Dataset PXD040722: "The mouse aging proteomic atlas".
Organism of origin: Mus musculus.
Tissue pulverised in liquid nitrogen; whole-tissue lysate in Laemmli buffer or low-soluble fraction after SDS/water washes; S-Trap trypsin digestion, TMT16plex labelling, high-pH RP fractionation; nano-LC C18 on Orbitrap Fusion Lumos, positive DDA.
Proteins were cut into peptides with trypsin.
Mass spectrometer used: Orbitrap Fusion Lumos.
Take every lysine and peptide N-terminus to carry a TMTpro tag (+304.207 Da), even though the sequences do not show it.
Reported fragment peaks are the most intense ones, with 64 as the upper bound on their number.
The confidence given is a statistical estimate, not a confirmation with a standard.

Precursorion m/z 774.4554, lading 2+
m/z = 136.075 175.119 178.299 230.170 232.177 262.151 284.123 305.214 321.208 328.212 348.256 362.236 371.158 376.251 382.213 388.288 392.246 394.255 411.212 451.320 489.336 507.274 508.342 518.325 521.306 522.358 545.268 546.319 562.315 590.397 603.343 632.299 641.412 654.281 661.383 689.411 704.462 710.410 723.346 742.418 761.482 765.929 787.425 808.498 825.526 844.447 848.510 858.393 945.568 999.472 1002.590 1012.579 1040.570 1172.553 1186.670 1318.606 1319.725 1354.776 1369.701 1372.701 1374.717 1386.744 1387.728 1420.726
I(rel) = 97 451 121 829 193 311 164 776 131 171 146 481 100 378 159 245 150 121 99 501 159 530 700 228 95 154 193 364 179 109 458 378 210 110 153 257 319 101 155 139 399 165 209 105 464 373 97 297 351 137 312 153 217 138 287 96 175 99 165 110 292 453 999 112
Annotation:
- 305.214: cleaved tag
- 362.236: b1
- 451.320: y1
- 508.342: y2
- 518.325: a3
- 546.319: b3
- 603.343: b4
- 704.462: y4
- 761.482: y5
- 787.425: b6
- 844.447: b7
- 848.510: y6
- 945.568: y7
- 1002.590: y8
- 1012.579: a9
- 1040.570: b9
- 1186.670: y10
Matches:
1) GP[Oxidation]AGPSGPVGK (more likely than not)